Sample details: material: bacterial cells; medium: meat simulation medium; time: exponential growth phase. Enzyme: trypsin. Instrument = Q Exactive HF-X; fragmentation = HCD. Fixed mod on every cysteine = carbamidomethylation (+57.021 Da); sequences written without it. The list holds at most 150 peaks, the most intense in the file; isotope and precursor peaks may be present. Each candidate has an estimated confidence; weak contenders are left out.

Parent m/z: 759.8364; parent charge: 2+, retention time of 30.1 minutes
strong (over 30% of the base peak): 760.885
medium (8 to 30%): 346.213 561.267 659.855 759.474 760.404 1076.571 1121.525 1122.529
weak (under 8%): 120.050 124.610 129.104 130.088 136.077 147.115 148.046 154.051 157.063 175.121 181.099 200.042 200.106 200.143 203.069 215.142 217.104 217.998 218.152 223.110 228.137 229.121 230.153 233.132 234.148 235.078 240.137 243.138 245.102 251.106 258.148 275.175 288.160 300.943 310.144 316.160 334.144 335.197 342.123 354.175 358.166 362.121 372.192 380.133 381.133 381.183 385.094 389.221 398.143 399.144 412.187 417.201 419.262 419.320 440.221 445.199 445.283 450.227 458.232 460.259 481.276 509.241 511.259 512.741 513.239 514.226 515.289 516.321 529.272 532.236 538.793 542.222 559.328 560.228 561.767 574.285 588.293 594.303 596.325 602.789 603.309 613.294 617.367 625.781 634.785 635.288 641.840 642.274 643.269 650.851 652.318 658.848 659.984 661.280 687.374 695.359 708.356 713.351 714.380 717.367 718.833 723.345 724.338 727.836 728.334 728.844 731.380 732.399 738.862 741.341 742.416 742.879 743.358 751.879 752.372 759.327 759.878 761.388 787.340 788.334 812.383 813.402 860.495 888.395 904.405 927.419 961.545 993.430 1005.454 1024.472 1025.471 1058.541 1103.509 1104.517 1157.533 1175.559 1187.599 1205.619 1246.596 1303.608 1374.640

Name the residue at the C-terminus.
That is lysine (K).

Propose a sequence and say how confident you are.
1. YSM[+15.9949]PPDAQYDTSK 99%

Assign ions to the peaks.
147.12 -> y1; 234.15 -> y2; 335.20 -> y3; 450.23 -> y4; 613.29 -> y5; 812.38 -> y7; 927.42 -> y8; 1024.47 -> y9; 512.74 -> y9 2+; 1121.53 -> y10; 561.27 -> y10 2+; 634.79 -> y11 2+; 251.11 -> b2; 398.14 -> b3; 129.10 -> y1-H2O; 130.09 -> y1-NH3; 723.35 -> y6-H2O; 1103.51 -> y10-H2O; 602.79 -> y11-CH4SO 2+; 625.78 -> y11-H2O 2+; 334.14 -> b3-CH4SO; 380.13 -> b3-H2O; 223.11 -> a2; 727.84 -> precursor-CH4SO 2+; 310.14 -> internal-PPD; 381.18 -> internal-PPDA; 412.19 -> internal-PDAQ; 509.24 -> internal-PPDAQ; 136.08 -> Y immonium; 381.13 -> b3-H2O M+1; 399.14 -> b3 M+1; 513.24 -> y9 2+ M+1; 561.77 -> y10 2+ M+1; 635.29 -> y11 2+ M+1; 728.33 -> precursor-CH4SO 2+ M+1; 1025.47 -> y9 M+1; 1104.52 -> y10-H2O M+1; 1122.53 -> y10 M+1

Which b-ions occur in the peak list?
b2 and b3.

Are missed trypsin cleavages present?
It has none.